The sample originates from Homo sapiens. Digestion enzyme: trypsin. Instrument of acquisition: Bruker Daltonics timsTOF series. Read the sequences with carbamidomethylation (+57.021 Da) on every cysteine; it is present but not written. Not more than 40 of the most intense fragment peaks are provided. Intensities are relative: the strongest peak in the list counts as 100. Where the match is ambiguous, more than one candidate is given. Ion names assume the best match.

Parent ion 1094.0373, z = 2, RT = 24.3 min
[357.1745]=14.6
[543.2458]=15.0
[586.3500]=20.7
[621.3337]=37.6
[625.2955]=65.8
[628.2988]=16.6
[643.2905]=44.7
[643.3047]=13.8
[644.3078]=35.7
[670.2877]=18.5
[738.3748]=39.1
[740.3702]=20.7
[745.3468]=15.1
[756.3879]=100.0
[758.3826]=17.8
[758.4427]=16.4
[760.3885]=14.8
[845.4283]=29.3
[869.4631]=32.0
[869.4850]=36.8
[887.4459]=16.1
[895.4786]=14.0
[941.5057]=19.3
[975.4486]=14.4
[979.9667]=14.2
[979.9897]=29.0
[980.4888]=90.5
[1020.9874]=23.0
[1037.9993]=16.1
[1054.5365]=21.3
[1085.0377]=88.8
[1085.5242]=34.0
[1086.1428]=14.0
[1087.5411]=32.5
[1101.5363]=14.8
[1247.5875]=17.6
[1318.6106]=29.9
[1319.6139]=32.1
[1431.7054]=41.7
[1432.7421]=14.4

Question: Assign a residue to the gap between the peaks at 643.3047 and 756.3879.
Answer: For a gap of 113.0832, the match is leucine or isoleucine (L/I), with residue mass 113.0841.

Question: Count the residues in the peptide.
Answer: Number of residues: 19.

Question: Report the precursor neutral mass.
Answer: Multiplying (m/z − 1.00728) by 2 gives a neutral mass of 2186.060 Da.

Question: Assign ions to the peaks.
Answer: y5 621.3337, y6 758.3826, y7 845.4283, y9 1087.5411, y10 1247.5875, y11 1318.6106, y12 1431.7054, y15²⁺ 887.4459, y17²⁺ 979.9897, b6 643.3047, b7 756.3879, b8 869.4631, b18²⁺ 1020.9874, b6-H2O 625.2955, b7-H2O 738.3748, precursor-H2O²⁺ 1085.0377, precursor-NH3²⁺ 1085.5242, y11 13C 1319.6139

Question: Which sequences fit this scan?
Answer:
- IDGQQTIIACIESHQFQAK (99%)

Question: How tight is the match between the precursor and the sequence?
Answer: The computed m/z is 1094.0468; the error is therefore -8.7 ppm.